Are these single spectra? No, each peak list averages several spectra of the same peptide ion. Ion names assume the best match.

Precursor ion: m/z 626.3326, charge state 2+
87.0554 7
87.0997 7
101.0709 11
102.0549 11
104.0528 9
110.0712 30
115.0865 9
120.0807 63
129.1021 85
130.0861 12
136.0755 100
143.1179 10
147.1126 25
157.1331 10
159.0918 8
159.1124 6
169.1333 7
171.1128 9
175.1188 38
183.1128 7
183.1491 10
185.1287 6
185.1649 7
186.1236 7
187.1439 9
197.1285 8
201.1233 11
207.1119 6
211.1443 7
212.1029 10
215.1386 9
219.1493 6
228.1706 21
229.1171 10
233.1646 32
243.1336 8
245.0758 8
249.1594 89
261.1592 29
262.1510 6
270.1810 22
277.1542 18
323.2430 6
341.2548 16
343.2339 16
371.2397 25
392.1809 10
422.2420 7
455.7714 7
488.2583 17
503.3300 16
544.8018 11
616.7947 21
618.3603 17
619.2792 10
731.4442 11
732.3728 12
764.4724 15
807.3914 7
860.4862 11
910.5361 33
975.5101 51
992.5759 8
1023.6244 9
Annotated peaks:
y1 +R: 175.1188
y2 +S: 262.1510
y4 +KI: 503.3300
y5 +D: 618.3603
y6 +I: 731.4442
y7 +E: 860.4862
y8 +D: 975.5101
y8^2+: 488.2583
y9^2+ +I: 544.8018
b2 +YI: 277.1542
b3 +D: 392.1809
a2: 249.1594
imm(E): 102.0549
imm(Y): 136.0755
Candidates, best first:
  YIDEIDKISR [confident]
Modifications: none
Elemental formula: C55H90N14O19
Calculated monoisotopic mass: 1250.6507 Da
Matched intensity: 36%
Cleavages seen: 8 of 9
Protein match: ATP-dependent Clp protease ATP-binding subunit ClpX (clpX, P0A6H1)
Residues: 182-191
Stretches of unproven order: K7-I8

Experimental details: The sample originates from Escherichia coli. The experiment used HCD for fragmentation.